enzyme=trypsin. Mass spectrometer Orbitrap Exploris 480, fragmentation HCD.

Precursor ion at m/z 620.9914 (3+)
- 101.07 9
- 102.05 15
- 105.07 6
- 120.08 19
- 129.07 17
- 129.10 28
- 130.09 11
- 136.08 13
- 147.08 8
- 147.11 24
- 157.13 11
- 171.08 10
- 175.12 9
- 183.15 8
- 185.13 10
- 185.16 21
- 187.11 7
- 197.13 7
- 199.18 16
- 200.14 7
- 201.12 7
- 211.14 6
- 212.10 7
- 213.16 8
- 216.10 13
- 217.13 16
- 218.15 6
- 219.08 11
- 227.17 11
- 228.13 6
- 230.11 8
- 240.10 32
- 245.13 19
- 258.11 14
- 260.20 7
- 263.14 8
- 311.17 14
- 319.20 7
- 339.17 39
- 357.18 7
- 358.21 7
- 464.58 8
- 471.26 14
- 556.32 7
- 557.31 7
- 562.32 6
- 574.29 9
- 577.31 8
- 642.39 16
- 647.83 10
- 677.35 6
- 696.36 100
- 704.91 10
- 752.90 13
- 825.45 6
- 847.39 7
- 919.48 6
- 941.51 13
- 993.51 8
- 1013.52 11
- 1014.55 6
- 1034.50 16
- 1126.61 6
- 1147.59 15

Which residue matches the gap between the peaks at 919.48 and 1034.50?
The match is aspartate (D): gap 115.02, residue mass 115.03.

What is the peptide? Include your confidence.
  EQVIPFLDELDKDTAK (very high, 99%)

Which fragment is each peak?
696.36 y12++ | 339.17 b3-H2O | 240.10 b2-H2O | 129.10 y1-H2O | 147.11 y1 | 185.16 internal-VI-CO | 245.13 internal-PF | 120.08 F immonium | 217.13 internal-PF-CO | 1034.50 y9 | 1147.59 y10 | 102.05 a1 | 258.11 b2 | 752.90 y13++ | 130.09 y1-NH3 | 647.83 y11++ | 574.29 y10++ | 101.07 Q immonium | 183.15 internal-IP-CO | 213.16 internal-VI | 230.11 a2 | 357.18 b3 | 358.21 internal-IPF | 200.14 y2-H2O | 201.12 y2-NH3 | 319.20 y3 | 228.13 internal-QV | 677.35 y6 | 562.32 y5 | 211.14 internal-IP | 919.48 y8 | 218.15 y2

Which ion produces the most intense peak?
The signal at m/z 696.36 is annotated y12++: the last 12 residues (PFLDELDKDTAK), charge 2+.